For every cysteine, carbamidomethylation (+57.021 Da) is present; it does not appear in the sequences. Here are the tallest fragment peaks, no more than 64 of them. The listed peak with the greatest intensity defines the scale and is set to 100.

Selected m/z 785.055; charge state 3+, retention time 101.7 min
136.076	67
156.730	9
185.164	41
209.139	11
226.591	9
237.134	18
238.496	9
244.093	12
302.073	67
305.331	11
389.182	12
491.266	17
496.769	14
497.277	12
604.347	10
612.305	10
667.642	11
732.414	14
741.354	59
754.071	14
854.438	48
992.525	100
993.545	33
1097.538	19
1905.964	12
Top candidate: HVFIDEIQDYTPYQLACLK (high, 99%)
Molecular formula: C108H161N25O32S; Calculated mass: 2352.1460 Da; Matched intensity: 64%; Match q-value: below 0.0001; Organism: Liquorilactobacillus hordei; Measured neutral mass: 2352.143 Da; Order taken from the database: H1-V2, F3-D5, Q8-D9, Y10-T11, P12-Y13, A16-K19
Marked peaks:
136.076	67 <Y immonium>
156.730	9 <?>
185.164	41 <?>
209.139	11 <a2>
226.591	9 <?>
237.134	18 <b2>
238.496	9 <?>
244.093	12 <internal QD>
302.073	67 <?>
305.331	11 <?>
389.182	12 <internal PYQ>
491.266	17 <y4>
496.769	14 <y8²⁺>
497.277	12 <?>
604.347	10 <y5>
612.305	10 <b5>
667.642	11 <?>
732.414	14 <y6>
741.354	59 <b6>
754.071	14 <?>
854.438	48 <b7>
992.525	100 <y8>
993.545	33 <?>
1097.538	19 <b9>
1905.964	12 <?>

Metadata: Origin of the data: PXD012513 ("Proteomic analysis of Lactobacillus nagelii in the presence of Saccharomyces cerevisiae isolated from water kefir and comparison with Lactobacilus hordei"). The sample: organism: Liquorilactobacillus hordei; strain: TMW 1.1822; material: whole culture cells; treatment: none (single culture); time: 10 hour; medium: water kefir medium. The protease here was trypsin. Instrument: Q Exactive HF; fragmentation: HCD.